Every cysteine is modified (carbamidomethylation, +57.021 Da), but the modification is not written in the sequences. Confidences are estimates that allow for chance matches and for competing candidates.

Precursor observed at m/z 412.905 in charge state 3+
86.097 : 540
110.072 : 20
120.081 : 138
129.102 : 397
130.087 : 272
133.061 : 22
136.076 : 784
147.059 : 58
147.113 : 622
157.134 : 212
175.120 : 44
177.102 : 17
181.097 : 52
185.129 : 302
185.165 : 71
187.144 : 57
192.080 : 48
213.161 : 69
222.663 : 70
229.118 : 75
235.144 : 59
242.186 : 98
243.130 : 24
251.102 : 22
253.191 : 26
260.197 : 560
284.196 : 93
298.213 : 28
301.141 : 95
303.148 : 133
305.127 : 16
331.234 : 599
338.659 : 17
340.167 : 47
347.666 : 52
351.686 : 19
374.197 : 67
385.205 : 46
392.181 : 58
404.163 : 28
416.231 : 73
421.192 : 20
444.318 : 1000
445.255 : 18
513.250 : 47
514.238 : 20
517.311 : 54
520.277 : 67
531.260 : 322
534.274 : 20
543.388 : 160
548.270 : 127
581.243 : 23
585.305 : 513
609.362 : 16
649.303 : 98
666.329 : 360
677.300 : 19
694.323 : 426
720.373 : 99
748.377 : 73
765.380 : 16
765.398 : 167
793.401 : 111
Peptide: (carb)-MKLDYVLALK
Assignment confidence: fairly confident
Formula: C57H97N13O15S; Monoisotopic mass: 1235.6948 Da; Backbone bonds with an ion: 8 of 9; Protein: Uncharacterized protein (BJF96_g8704, A0A2J8BT39); Location: 89-98; Organism: Verticillium dahliae; Order taken from the database: M1-K2
Peak annotations:
86.097 : 540 L/I immonium
110.072 : 20 unknown
120.081 : 138 unknown
129.102 : 397 y1-H2O+
130.087 : 272 y1-NH3+
133.061 : 22 unknown
136.076 : 784 Y immonium
147.059 : 58 a1+
147.113 : 622 y1+
157.134 : 212 internal LA-CO
175.120 : 44 unknown
177.102 : 17 unknown
181.097 : 52 unknown
185.129 : 302 internal LA
185.165 : 71 internal VL-CO
187.144 : 57 unknown
192.080 : 48 unknown
213.161 : 69 internal VL
222.663 : 70 y4++
229.118 : 75 internal LD
235.144 : 59 unknown
242.186 : 98 y2-H2O+
243.130 : 24 unknown
251.102 : 22 unknown
253.191 : 26 unknown
260.197 : 560 y2+
284.196 : 93 internal VLA
298.213 : 28 internal LAL
301.141 : 95 unknown
303.148 : 133 b2+
305.127 : 16 unknown
331.234 : 599 y3+
338.659 : 17 b5-H2O++
340.167 : 47 unknown
347.666 : 52 b5++
351.686 : 19 unknown
374.197 : 67 unknown
385.205 : 46 unknown
392.181 : 58 internal LDY
404.163 : 28 unknown
416.231 : 73 b3+
421.192 : 20 unknown
444.318 : 1000 y4+
445.255 : 18 unknown
513.250 : 47 b4-H2O+
514.238 : 20 b4-NH3+
517.311 : 54 unknown
520.277 : 67 internal KLDY
531.260 : 322 b4+
534.274 : 20 unknown
543.388 : 160 y5+
548.270 : 127 unknown
581.243 : 23 unknown
585.305 : 513 unknown
609.362 : 16 unknown
649.303 : 98 unknown
666.329 : 360 a5+
677.300 : 19 b5-NH3+
694.323 : 426 b5+
720.373 : 99 unknown
748.377 : 73 unknown
765.380 : 16 unknown
765.398 : 167 unknown
793.401 : 111 unknown

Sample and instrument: The sample is from Verticillium dahliae JR2. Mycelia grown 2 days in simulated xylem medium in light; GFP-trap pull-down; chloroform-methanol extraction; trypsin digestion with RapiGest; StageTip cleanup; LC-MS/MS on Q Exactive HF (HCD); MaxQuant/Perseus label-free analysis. The sample: strain: JR2; material: mycelium; medium: simulated xylem medium; time: 2 days; extract: GFP pull-down eluate. Proteins were cut into peptides with trypsin. Instrument: Q Exactive HF. The software merged each recognised isotope cluster into one peak at charge 1.